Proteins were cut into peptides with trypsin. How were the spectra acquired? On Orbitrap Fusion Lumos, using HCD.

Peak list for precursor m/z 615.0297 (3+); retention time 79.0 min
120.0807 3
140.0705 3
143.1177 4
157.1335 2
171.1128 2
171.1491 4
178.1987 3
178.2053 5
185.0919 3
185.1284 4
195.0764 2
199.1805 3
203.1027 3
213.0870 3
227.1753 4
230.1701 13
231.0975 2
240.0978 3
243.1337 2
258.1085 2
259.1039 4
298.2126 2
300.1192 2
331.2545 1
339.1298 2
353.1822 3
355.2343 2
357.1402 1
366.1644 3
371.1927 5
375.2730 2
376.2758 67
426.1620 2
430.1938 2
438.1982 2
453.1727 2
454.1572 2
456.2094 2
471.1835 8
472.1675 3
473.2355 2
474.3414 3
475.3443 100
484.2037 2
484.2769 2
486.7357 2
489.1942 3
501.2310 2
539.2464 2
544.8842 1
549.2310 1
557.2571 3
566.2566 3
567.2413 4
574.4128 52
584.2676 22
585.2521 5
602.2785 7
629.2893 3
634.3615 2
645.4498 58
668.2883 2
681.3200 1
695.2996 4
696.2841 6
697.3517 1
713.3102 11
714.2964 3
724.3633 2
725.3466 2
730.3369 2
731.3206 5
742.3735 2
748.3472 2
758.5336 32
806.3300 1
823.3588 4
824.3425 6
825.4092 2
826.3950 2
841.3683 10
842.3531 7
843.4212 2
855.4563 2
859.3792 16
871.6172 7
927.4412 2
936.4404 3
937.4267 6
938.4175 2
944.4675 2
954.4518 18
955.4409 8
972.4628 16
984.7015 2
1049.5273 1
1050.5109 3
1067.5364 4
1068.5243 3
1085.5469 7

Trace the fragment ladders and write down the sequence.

Since the precursor at m/z 615.0297 has charge 3+, its neutral mass is 1842.067 Da.

The y series is read from the C-terminus and starts from water plus a proton (19.018):
y1 376.2758: +357.2580 = K(+229.16)
y2 475.3443: +99.0685 = V
y3 574.4128: +99.0685 = V
y4 645.4498: +71.0370 = A
y5 758.5336: +113.0838 = L/I
y6 871.6172: +113.0836 = L/I
y7 984.7015: +113.0843 = L/I
Subtract the last y ion from the whole peptide (MH+): 858.37 = a gap, left open

b series, N-terminal residue first, counted from a proton (1.007):
b2 231.0975: +230.0902 = a gap that may be E + T, or M + V (this step gives no order)
b 489.1942: +258.0967 = maybe E + E
b 602.2785: +113.0843 = L/I
b 731.3206: +129.0421 = E
b 859.3792: +128.0586 = Q
b 972.4628: +113.0836 = L/I
b 1085.5469: +113.0841 = L/I

These singly charged ions give only part of the sequence: <gap 230.0902><gap 258.0967>LEQLLLAVVK[TMT6plex]. Mass does not tell L from I, so L stands for either.

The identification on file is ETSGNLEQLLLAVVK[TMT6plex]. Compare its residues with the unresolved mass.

- ET: calculated 230.090, observed 230.0902
- SGN: calculated 258.096, observed 258.0967
Its calculated mass is 1842.067 Da, and the precursor gives 1842.067.

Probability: 99%
Fragment ions: y1 (376.2758), y2 (475.3443), y3 (574.4128), y4 (645.4498), y5 (758.5336), y6 (871.6172), y7 (984.7015), b2 (231.0975), b5 (489.1942), b6 (602.2785), b7 (731.3206), b8 (859.3792), b9 (972.4628), b10 (1085.5469), b2-H2O (213.0870), b3-H2O (300.1192), b4-H2O (357.1402), b5-H2O (471.1835), b5-NH3 (472.1675), b6-H2O (584.2676), b6-NH3 (585.2521), b7-H2O (713.3102), b7-NH3 (714.2964), b8-H2O (841.3683), b8-NH3 (842.3531), b9-H2O (954.4518), b9-NH3 (955.4409), b10-H2O (1067.5364), b10-NH3 (1068.5243), a2 (203.1027), a9 (944.4675), AV-CO internal (143.1177), LA-CO internal (157.1335), AV internal (171.1128), LA internal (185.1284), LL-CO internal (199.1805), LL internal (227.1753), EQ-H2O internal (240.0978), LE internal (243.1337), EQ internal (258.1085), SGN internal (259.1039), LLA internal (298.2126), LEQ-H2O internal (353.1822), QLL internal (355.2343), LEQ internal (371.1927), LEQL internal (484.2769), cleaved tag (230.1701)